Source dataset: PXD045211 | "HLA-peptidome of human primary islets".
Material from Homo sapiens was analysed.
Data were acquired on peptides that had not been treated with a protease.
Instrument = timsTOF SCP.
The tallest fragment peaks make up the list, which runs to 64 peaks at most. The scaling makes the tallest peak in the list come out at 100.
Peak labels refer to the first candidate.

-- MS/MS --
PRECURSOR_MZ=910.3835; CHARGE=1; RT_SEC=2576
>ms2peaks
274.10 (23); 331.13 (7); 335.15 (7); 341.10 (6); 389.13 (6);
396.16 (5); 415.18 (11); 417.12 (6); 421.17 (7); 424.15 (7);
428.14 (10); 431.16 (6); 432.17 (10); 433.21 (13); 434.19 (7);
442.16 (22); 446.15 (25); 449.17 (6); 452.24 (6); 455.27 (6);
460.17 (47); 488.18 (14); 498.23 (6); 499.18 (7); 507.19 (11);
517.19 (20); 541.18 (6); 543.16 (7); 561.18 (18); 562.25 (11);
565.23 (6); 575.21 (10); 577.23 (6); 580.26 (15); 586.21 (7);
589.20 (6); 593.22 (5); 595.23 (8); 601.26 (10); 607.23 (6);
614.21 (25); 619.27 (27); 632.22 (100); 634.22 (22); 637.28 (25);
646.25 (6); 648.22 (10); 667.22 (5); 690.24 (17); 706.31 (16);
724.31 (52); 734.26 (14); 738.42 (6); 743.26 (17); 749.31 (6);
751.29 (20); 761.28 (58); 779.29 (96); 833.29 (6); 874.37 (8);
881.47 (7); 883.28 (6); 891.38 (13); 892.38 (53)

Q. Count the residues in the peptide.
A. It has 9 residues.

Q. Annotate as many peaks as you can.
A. 580.26 = y(5)+; 637.28 = y(6)+; 724.31 = y(7)+; 274.10 = b(3)+; 331.13 = b(4)+; 460.17 = b(5)+; 517.19 = b(6)+; 632.22 = b(7)+; 779.29 = b(8)+; 433.21 = y(4)-H2O+; 562.25 = y(5)-H2O+; 619.27 = y(6)-H2O+; 706.31 = y(7)-H2O+; 442.16 = b(5)-H2O+; 499.18 = b(6)-H2O+; 614.21 = b(7)-H2O+; 761.28 = b(8)-H2O+; 751.29 = a(8)+; 892.38 = parent-H2O+; 389.13 = internal-DSGE; 449.17 = internal-EGDF

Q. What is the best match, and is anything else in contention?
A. ADSGEGDFL
Confidence: 0.99

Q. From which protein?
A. Fibrinogen alpha chain (FGA, P02671), residues 20 to 28.

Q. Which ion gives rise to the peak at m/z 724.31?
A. m/z 724.31 is y(7)+: the last 7 residues (SGEGDFL), charge 1+.